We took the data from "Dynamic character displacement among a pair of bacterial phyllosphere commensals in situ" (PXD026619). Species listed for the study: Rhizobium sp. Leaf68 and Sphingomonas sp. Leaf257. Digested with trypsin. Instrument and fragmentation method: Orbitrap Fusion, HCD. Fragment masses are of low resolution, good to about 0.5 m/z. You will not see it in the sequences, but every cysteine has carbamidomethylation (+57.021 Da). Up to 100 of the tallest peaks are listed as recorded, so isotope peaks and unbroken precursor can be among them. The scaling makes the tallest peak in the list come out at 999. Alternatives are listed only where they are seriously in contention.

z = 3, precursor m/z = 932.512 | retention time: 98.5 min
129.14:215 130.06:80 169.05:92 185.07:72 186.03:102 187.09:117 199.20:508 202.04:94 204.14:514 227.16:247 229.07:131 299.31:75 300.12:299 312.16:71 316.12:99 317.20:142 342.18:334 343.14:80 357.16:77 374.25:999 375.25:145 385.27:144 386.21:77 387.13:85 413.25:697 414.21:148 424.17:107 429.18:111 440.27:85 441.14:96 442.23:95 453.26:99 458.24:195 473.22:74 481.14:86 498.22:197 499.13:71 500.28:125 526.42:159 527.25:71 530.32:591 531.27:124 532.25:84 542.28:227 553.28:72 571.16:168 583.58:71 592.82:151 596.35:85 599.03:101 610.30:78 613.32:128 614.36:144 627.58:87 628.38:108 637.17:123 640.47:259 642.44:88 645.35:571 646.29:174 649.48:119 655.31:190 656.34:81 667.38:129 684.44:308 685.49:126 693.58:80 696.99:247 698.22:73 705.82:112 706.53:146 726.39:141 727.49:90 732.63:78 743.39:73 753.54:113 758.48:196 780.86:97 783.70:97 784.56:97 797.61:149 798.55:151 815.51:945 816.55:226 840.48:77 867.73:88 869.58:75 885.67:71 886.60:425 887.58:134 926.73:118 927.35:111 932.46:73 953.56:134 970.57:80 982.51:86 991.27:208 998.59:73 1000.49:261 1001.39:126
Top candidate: LIDAIEAAGVKDLTIASNNAGIDGVGLGK
How sure: confident, 99%
Molecular formula: C121H207N33O42
Theoretical neutral mass: 2794.5076 Da
Matched intensity: 56%
Cleavages seen: 18 of 28
Annotated peaks: 129.14 -> y1-H2O, 187.09 -> y2-NH3, 199.20 -> a2, 204.14 -> y2, 227.16 -> b2, 317.20 -> y3, 342.18 -> b3, 357.16 -> y4-NH3, 374.25 -> y4, 375.25 -> y4+i, 385.27 -> a4, 413.25 -> b4, 414.21 -> b4+i, 473.22 -> y5, 526.42 -> b5, 527.25 -> b5+i, 530.32 -> y6, 531.27 -> y6+i, 599.03 -> b12^2, 645.35 -> y7, 646.29 -> y7+i, 655.31 -> b6 or b13^2, 693.58 -> y15^2, 705.82 -> b14^2, 726.39 -> b7, 758.48 -> y8, 815.51 -> y9, 816.55 -> y9+i, 886.60 -> y10, 887.58 -> y10+i, 926.73 -> prec-H2O^3, 953.56 -> b10, 991.27 -> b20^2 or y21-H2O^2, 1000.49 -> y11, 1001.39 -> y11+i